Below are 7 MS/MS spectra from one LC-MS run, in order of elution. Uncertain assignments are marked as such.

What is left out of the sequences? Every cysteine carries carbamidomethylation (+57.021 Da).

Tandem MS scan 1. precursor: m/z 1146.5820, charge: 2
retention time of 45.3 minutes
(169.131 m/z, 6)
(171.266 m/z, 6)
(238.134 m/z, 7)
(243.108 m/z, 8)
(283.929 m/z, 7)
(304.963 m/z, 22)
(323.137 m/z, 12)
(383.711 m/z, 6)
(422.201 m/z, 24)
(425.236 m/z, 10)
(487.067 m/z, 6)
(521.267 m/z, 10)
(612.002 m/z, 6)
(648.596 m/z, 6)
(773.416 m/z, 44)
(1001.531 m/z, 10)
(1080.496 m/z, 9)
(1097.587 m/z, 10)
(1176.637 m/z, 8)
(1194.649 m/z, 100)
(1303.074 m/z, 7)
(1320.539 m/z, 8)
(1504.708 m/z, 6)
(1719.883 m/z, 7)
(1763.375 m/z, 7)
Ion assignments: {"y12": 1194.649, "y7": 773.416, "b4-NH3": 422.201, "b3-NH3": 323.137, "b5-NH3": 521.267, "y11": 1097.587, "b10-NH3": 1080.496, "b2": 243.108, "y12-H2O": 1176.637}
Plausible peptides: {"QNPVVEQSSQPPGGLPSNQLSK via the M+1 peak": "60%"}

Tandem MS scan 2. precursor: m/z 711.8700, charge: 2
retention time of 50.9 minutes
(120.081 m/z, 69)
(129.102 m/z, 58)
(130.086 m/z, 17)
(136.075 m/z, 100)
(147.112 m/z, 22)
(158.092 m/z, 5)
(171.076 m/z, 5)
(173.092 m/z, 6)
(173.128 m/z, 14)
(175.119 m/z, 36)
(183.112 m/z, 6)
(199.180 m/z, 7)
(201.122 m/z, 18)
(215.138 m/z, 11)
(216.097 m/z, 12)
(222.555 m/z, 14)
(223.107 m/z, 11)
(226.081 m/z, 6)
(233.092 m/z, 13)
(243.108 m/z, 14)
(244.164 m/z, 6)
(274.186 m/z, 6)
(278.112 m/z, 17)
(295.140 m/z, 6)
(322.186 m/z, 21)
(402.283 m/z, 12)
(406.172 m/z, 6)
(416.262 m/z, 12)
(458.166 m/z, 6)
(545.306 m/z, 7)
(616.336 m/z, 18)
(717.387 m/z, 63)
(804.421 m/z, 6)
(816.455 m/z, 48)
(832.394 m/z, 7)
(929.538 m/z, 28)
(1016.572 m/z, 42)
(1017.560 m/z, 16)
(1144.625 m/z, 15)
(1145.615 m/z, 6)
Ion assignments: {"immonium Y": 136.075, "y6": 717.387, "y7": 816.455, "y9": 1016.572, "y1": 175.119, "y8": 929.538, "internal SL": 201.122, "y5": 616.336, "b2": 278.112, "y10": 1144.625, "internal NQ": 243.108, "internal SL-CO": 173.128, "y3": 416.262, "internal QS": 216.097, "y4": 545.306, "internal TA": 173.092, "internal SL-H2O": 183.112, "b3": 406.172, "y1-NH3": 158.092}
Plausible peptides: {"YNQSLVTAELQR via the M+1 peak": "99%"}
Modified residues: none
Formula: C61H100N18O21
Share of listed intensity explained: 59%
Backbone bonds with an ion: 9 of 11

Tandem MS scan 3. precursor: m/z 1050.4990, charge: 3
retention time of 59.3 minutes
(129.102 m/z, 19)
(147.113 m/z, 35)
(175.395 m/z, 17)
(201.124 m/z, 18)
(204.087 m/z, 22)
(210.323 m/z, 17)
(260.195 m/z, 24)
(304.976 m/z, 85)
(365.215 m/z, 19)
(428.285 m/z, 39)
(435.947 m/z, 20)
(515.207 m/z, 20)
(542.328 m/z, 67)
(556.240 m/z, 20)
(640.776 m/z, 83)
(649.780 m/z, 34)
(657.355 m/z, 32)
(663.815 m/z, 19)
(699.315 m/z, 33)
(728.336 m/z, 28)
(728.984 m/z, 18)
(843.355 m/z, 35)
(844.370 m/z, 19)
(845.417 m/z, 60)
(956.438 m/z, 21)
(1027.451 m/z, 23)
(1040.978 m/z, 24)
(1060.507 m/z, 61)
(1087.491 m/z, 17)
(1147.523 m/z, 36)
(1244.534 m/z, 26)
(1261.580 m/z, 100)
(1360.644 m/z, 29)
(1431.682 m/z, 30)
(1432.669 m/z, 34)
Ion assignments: {"y13": 1261.580, "y6": 542.328, "y11": 1060.507, "y9": 845.417, "y4": 428.285, "b8": 843.355, "y1": 147.113, "b13-H2O++": 649.780, "b14-H2O++": 699.315, "y7": 657.355, "y15": 1431.682, "y14": 1360.644, "b7": 728.336, "y2": 260.195, "b10": 1027.451, "y10-NH3": 956.438, "b11-NH3++": 556.240, "b5": 515.207, "y1-H2O": 129.102, "internal TV": 201.124}
Plausible peptides: {"DGENVGRDPSTSTVTSLAVNSSQGMDGGPAIK via the M+2 peak": "90%"}
Modified residues: none
Formula: C127H211N39O52S
Share of listed intensity explained: 61%
Backbone bonds with an ion: 14 of 31

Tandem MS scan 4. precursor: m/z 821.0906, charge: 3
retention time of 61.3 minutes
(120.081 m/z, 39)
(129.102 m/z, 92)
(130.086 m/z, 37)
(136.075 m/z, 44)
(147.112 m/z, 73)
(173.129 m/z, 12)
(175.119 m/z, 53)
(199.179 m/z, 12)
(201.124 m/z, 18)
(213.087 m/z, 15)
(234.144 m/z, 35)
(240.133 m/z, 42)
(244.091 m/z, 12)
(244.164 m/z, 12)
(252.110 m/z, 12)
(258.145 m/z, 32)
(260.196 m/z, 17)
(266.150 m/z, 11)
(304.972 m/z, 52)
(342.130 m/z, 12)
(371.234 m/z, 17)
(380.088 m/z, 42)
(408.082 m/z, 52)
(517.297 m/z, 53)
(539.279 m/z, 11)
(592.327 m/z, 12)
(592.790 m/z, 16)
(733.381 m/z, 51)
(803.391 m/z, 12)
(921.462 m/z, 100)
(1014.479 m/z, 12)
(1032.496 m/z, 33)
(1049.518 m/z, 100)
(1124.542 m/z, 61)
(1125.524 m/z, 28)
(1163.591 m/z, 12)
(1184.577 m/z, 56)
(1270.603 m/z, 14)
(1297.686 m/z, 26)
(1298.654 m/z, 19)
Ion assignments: {"y8": 921.462, "y9": 1049.518, "b11": 1184.577, "y1": 175.119, "y6": 733.381, "y9-NH3": 1032.496, "b11++": 592.790, "y7-NH3": 803.391, "internal PED": 342.130}
Plausible peptides: {"KLLNETSGPEDLIQTSSTEQLR via the M+2 peak": "90%"}
Modified residues: none
Formula: C103H175N29O40
Share of listed intensity explained: 32%
Backbone bonds with an ion: 5 of 21

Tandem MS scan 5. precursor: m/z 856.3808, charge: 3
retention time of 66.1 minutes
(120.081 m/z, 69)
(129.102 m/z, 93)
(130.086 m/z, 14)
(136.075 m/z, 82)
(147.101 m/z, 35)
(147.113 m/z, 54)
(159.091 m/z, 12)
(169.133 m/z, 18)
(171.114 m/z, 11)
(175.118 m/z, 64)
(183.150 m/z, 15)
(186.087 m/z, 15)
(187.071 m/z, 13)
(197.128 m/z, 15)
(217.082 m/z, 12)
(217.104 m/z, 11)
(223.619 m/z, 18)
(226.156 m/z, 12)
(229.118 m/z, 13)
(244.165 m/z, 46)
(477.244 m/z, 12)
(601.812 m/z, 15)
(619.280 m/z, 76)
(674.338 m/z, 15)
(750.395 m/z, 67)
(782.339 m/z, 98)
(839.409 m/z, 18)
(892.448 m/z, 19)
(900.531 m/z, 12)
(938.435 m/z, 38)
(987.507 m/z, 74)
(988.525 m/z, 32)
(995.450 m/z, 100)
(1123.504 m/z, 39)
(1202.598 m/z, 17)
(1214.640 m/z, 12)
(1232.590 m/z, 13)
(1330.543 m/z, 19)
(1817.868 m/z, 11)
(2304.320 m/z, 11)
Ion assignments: {"y11": 995.450, "y8": 782.339, "immonium Y": 136.075, "y7": 619.280, "y1": 175.118, "y12": 1123.504, "y10": 938.435, "b11": 1330.543, "internal QG": 186.087, "b2": 229.118, "internal GE": 187.071, "internal PHLE": 477.244, "internal TD": 217.082}
Plausible peptides: {"LDMM(+15.99)PHLETDMIQGGVYGSGGGER via the M+1 peak": "35%", "LDMMPHLETDM(+15.99)IQGGVYGSGGGER via the M+1 peak": "30%", "LDM(+15.99)MPHLETDMIQGGVYGSGGGER via the M+1 peak": "20%"}
These differ only in where the modification sits.

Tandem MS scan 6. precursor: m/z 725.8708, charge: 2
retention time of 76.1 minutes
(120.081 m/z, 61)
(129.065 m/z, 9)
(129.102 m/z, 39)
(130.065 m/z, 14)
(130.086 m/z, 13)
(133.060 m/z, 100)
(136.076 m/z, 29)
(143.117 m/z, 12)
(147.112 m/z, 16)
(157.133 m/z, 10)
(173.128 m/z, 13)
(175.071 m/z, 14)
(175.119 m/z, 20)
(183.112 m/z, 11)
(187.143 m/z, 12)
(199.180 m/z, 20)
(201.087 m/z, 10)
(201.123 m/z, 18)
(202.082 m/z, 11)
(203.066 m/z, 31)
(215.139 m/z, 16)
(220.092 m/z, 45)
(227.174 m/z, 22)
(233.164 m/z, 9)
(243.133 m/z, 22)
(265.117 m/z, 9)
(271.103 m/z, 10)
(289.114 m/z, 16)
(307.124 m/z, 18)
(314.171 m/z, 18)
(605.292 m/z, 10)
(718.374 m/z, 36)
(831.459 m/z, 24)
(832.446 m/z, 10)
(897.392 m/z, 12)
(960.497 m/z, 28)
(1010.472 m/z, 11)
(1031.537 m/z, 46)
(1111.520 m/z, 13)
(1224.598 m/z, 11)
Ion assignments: {"y1": 133.060, "immonium F": 120.081, "b9": 1031.537, "y2": 220.092, "b6": 718.374, "y2-NH3": 203.066, "b8": 960.497, "b7": 831.459, "internal EI": 243.133, "internal IL": 227.174, "internal IL-CO": 199.180, "internal AEI": 314.171, "y3": 307.124, "internal IS": 201.123, "y3-H2O": 289.114, "internal EI-CO": 215.139, "internal SS": 175.071, "internal IS-CO": 173.128, "internal IS-H2O": 183.112, "y2-H2O": 202.082, "b5": 605.292, "internal EA": 201.087}
Plausible peptides: {"KFEAEILEAISSN": "99%"}
Modified residues: none
Formula: C64H103N15O23
Share of listed intensity explained: 69%
Backbone bonds with an ion: 8 of 12

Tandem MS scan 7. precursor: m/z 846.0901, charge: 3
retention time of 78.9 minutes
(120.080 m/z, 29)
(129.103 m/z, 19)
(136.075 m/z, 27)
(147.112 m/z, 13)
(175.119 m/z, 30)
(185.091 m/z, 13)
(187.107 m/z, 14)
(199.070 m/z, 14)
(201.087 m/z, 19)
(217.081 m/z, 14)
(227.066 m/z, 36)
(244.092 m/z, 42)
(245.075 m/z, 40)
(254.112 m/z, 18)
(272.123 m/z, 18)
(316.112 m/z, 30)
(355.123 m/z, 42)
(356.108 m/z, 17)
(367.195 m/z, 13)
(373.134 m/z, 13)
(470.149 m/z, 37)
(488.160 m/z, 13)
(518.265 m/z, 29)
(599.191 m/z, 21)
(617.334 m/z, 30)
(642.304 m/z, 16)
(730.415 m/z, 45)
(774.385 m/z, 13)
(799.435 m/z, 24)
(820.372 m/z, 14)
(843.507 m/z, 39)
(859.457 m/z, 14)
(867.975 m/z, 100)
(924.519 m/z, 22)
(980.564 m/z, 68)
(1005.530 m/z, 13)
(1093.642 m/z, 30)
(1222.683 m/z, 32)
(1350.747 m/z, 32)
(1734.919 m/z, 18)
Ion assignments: {"y15++": 867.975, "y8": 980.564, "y6": 730.415, "b3-H2O": 355.123, "internal DQ": 244.092, "b2": 245.075, "y7": 843.507, "b4-H2O": 470.149, "b2-H2O": 227.066, "y10": 1222.683, "y11": 1350.747, "y5": 617.334, "internal DEA": 316.112, "y9": 1093.642, "y1": 175.119, "y4": 518.265, "y16++": 924.519, "b5-H2O": 599.191, "internal EA": 201.087, "internal PSS": 272.123, "internal PSS-H2O": 254.112, "y15": 1734.919, "b3-NH3": 356.108, "internal PSSIQE": 642.304, "a2": 217.081, "y15-NH3++": 859.457, "b3": 373.134, "internal PS": 185.091, "b4": 488.160}
Plausible peptides: {"EDQDEALPSSIQELHLLVQNTR via the M+1 peak": "99%"}
Modified residues: none
Formula: C107H175N31O40
Share of listed intensity explained: 82%
Backbone bonds with an ion: 14 of 21

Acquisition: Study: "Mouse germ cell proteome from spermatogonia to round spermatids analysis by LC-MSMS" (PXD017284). Organism of origin: Mus musculus. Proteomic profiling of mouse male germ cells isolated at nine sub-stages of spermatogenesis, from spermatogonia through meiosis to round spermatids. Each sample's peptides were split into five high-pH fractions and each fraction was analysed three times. Digestion enzyme: trypsin. Data were collected with HCD fragmentation on Q Exactive HF.